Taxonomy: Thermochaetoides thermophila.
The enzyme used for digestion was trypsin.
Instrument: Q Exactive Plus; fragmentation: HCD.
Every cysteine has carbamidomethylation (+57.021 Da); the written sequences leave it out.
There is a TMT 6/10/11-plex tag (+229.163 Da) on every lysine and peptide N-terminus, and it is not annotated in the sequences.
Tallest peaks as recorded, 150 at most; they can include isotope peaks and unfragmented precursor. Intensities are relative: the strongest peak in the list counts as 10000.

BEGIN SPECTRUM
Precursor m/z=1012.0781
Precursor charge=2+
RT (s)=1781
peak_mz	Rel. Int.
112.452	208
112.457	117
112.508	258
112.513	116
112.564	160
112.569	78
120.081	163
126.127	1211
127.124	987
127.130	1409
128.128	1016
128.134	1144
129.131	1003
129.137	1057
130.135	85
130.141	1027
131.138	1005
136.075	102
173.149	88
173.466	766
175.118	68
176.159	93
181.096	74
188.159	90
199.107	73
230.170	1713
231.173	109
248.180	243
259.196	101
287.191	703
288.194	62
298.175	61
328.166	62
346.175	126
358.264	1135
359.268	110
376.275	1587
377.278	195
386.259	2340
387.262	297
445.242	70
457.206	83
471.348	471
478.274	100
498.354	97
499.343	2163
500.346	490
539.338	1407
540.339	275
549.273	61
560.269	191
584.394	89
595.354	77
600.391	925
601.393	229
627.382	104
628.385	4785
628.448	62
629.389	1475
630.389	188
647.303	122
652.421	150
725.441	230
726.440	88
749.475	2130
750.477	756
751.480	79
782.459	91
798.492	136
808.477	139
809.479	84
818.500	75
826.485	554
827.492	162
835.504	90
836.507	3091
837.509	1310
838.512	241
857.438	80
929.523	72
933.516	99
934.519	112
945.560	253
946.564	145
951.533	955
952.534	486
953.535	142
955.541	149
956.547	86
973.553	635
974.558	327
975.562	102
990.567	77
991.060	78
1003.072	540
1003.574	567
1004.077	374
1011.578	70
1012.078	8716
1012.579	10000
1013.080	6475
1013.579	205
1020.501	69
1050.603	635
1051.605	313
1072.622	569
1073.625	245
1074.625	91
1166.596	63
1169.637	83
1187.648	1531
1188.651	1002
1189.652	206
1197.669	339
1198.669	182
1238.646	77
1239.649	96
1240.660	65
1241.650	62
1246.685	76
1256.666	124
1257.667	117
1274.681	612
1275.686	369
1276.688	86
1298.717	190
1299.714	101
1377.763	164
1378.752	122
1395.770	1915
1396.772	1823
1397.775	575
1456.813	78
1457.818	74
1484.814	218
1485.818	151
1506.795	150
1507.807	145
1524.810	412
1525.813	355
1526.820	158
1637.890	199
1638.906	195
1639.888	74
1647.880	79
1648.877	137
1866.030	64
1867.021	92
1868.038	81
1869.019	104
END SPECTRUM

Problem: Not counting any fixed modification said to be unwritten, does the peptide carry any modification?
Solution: No modification to report.

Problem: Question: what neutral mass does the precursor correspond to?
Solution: From (m/z − 1.00728) × 2 we get 2022.142 Da.

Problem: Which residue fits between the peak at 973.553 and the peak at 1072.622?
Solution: A gap of 99.069 fits valine (V), residue mass 99.068.

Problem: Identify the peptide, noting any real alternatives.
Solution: GVIEPTFVDSPLYK (high, 99%)

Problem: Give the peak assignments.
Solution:
376.275 → y1+
539.338 → y2+
652.421 → y3+
749.475 → y4+
836.507 → y5+
951.533 → y6+
1050.603 → y7+
1197.669 → y8+
1298.717 → y9+
1395.770 → y10+
1524.810 → y11+
1637.890 → y12+
287.191 → b1+
386.259 → b2+
499.343 → b3+
628.385 → b4+
725.441 → b5+
826.485 → b6+
973.553 → b7+
1072.622 → b8+
1187.648 → b9+
1274.681 → b10+
1484.814 → b12+
1647.880 → b13+
818.500 → y5-H2O+
933.516 → y6-H2O+
1377.763 → y10-H2O+
1506.795 → y11-H2O+
808.477 → b6-H2O+
955.541 → b7-H2O+
1169.637 → b9-H2O+
1256.666 → b10-H2O+
259.196 → a1+
358.264 → a2+
471.348 → a3+
600.391 → a4+
798.492 → a6+
945.560 → a7+
1246.685 → a10+
1456.813 → a12+
1003.072 → p-H2O++
1012.078 → p++
181.096 → int(PT-H2O)
199.107 → int(PT)
298.175 → int(SPL)
328.166 → int(PTF-H2O)
346.175 → int(PTF)
445.242 → int(PTFV)
560.269 → int(PTFVD)
647.303 → int(PTFVDS)
120.081 → imm. F
136.075 → imm. Y
230.170 → whole tag
126.127 → reporter
127.124 → reporter
127.130 → reporter
128.128 → reporter
128.134 → reporter
129.131 → reporter
129.137 → reporter
130.135 → reporter
130.141 → reporter
131.138 → reporter
231.173 → whole tag isotope
288.194 → b1+ isotope
359.268 → a2+ isotope
377.278 → y1+ isotope
387.262 → b2+ isotope
500.346 → b3+ isotope
540.339 → y2+ isotope
601.393 → a4+ isotope
629.389 → b4+ isotope
630.389 → b4+ 2nd isotope
726.440 → b5+ isotope
750.477 → y4+ isotope
751.480 → y4+ 2nd isotope
809.479 → b6-H2O+ isotope
827.492 → b6+ isotope
837.509 → y5+ isotope
838.512 → y5+ 2nd isotope
934.519 → y6-H2O+ isotope
946.564 → a7+ isotope
952.534 → y6+ isotope
953.535 → y6+ 2nd isotope
956.547 → b7-H2O+ isotope
974.558 → b7+ isotope
975.562 → b7+ 2nd isotope
1003.574 → p-H2O++ isotope
1004.077 → p-H2O++ 2nd isotope
1012.579 → p++ isotope
1013.080 → p++ 2nd isotope
1013.579 → p++ 3rd isotope
1051.605 → y7+ isotope
1073.625 → b8+ isotope
1074.625 → b8+ 2nd isotope
1188.651 → b9+ isotope
1189.652 → b9+ 2nd isotope
1198.669 → y8+ isotope
1257.667 → b10-H2O+ isotope
1275.686 → b10+ isotope
1276.688 → b10+ 2nd isotope
1299.714 → y9+ isotope
1396.772 → y10+ isotope
1397.775 → y10+ 2nd isotope
1457.818 → a12+ isotope
1485.818 → b12+ isotope
1507.807 → y11-H2O+ isotope
1525.813 → y11+ isotope
1526.820 → y11+ 2nd isotope
1638.906 → y12+ isotope
1648.877 → b13+ isotope

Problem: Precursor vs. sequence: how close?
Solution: The computed m/z is 1012.0794; the error is therefore -1.3 ppm.

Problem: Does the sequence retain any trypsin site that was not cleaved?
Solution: None.